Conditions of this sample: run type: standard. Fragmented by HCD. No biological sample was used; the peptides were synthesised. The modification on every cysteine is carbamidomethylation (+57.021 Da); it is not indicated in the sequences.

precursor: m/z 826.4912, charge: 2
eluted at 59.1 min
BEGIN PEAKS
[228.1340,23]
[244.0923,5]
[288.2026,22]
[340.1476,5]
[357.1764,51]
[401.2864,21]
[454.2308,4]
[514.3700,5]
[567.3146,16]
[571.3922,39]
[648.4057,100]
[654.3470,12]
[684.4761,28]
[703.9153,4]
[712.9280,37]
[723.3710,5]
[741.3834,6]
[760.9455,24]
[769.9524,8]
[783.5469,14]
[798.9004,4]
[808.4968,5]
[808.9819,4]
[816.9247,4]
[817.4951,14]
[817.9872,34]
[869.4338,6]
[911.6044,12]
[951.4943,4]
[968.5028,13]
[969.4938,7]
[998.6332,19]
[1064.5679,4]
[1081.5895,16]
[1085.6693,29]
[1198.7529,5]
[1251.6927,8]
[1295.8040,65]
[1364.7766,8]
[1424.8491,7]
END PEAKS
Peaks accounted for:
m/z 288.2026: y2
m/z 401.2864: y3
m/z 514.3700: y4
m/z 571.3922: y5
m/z 684.4761: y6
m/z 783.5469: y7
m/z 911.6044: y8
m/z 998.6332: y9
m/z 1085.6693: y10
m/z 1198.7529: y11
m/z 1295.8040: y12
m/z 648.4057: y12²⁺
m/z 1424.8491: y13
m/z 712.9280: y13²⁺
m/z 769.9524: y14²⁺
m/z 228.1340: b2
m/z 357.1764: b3
m/z 454.2308: b4
m/z 567.3146: b5
m/z 654.3470: b6
m/z 741.3834: b7
m/z 869.4338: b8
m/z 968.5028: b9
m/z 1081.5895: b10
m/z 1251.6927: b12
m/z 1364.7766: b13
m/z 760.9455: b14²⁺
m/z 703.9153: y13-H2O²⁺
m/z 340.1476: b3-NH3
m/z 723.3710: b7-H2O
m/z 1064.5679: b10-NH3
m/z 244.0923: internal NE
Candidate: LNEPISSQVLGLLRL, almost certain, 99%
Mods: none
Chemical formula: C74H130N20O22
Error: +0.6 ppm
Matched intensity: 89%
Backbone bonds with an ion: 14 of 14
Observed mass: 1650.968 Da